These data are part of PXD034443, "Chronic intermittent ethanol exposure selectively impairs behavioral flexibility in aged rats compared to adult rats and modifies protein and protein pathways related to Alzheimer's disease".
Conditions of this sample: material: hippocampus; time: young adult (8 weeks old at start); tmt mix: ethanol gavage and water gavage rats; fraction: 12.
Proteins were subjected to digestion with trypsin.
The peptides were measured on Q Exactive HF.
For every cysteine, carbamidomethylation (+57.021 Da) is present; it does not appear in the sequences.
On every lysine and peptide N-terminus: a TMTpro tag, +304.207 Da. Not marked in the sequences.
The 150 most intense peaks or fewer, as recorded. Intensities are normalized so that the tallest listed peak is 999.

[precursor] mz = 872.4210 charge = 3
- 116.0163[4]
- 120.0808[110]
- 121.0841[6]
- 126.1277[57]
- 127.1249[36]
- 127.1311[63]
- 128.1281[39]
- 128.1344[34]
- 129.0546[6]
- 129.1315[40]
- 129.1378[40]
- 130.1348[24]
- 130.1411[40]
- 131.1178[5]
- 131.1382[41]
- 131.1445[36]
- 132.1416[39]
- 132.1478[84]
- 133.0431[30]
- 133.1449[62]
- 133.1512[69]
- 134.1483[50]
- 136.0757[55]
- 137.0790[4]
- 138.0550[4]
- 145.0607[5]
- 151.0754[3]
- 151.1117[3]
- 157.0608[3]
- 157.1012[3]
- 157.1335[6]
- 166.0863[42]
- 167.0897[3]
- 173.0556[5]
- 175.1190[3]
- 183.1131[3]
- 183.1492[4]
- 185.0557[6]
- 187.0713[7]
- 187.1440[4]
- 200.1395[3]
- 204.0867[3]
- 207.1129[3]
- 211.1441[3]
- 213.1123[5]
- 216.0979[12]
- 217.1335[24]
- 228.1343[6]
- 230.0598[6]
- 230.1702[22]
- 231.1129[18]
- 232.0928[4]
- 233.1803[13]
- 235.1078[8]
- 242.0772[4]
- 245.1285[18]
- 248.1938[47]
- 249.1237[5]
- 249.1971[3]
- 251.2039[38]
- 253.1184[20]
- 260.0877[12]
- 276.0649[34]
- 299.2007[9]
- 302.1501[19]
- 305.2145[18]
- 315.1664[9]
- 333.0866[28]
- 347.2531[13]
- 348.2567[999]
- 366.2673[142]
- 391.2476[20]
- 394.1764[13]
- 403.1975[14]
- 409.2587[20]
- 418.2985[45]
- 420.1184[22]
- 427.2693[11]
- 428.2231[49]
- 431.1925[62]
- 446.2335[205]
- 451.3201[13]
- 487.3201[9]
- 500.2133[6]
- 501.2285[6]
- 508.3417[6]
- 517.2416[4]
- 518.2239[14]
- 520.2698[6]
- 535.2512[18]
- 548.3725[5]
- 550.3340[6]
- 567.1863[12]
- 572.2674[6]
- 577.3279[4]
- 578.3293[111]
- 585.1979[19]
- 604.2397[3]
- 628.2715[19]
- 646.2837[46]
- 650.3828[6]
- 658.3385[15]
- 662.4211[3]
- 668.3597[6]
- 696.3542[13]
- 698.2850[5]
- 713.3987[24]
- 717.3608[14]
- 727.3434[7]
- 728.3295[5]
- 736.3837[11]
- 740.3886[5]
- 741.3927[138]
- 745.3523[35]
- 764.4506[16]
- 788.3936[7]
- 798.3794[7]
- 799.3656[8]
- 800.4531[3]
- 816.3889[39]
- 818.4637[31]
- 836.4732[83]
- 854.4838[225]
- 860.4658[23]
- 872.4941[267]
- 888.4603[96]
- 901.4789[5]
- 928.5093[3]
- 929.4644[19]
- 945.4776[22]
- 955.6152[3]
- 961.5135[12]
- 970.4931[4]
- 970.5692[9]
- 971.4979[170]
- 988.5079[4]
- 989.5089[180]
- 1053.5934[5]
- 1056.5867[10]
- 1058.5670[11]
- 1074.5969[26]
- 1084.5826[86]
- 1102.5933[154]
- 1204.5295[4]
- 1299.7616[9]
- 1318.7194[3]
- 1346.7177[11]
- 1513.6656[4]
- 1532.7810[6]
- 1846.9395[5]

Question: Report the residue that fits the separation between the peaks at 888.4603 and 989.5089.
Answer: The gap amounts to 101.0486; the matching residue is threonine (T) at residue mass 101.0477.

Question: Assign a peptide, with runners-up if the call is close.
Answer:
1. LCYFTLPFGESQVAICDGSF, probability 0.99

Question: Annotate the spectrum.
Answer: imm(F) = 120.0808 | imm(F) isotope = 121.0841 | reporter = 126.1277 | reporter = 127.1249 | reporter = 127.1311 | reporter = 128.1281 | reporter = 128.1344 | reporter = 129.1315 | reporter = 129.1378 | reporter = 130.1348 | reporter = 130.1411 | reporter = 131.1382 | reporter = 131.1445 | reporter = 132.1416 | reporter = 132.1478 | imm(C(cam)) = 133.0431 | reporter = 133.1449 | reporter = 133.1512 | reporter = 134.1483 | imm(Y) = 136.0757 | imm(Y) isotope = 137.0790 | y1 = 166.0863 | y1 isotope = 167.0897 | y2-H2O = 235.1078 | DGS-H2O internal = 242.0772 | y2 = 253.1184 | DGS internal = 260.0877 | PFG internal = 302.1501 | intact tag = 305.2145 | SQV internal = 315.1664 | CDG internal = 333.0866 | b1 = 418.2985 | CDGS internal = 420.1184 | PFGE internal = 431.1925 | PFGES internal = 518.2239 | a2 = 550.3340 | y5-H2O = 567.1863 | b2 = 578.3293 | y5 = 585.1979 | PFGESQ internal = 646.2837 | y6 = 698.2850 | a3 = 713.3987 | b3 = 741.3927 | a4 = 860.4658 | b4 = 888.4603 | a5 = 961.5135 | b5-H2O = 971.4979 | b5 = 989.5089 | a6 = 1074.5969 | b6-H2O = 1084.5826 | b6 = 1102.5933 | a8 = 1318.7194 | b8 = 1346.7177 | y14 = 1513.6656 | b10 = 1532.7810 | b13 = 1846.9395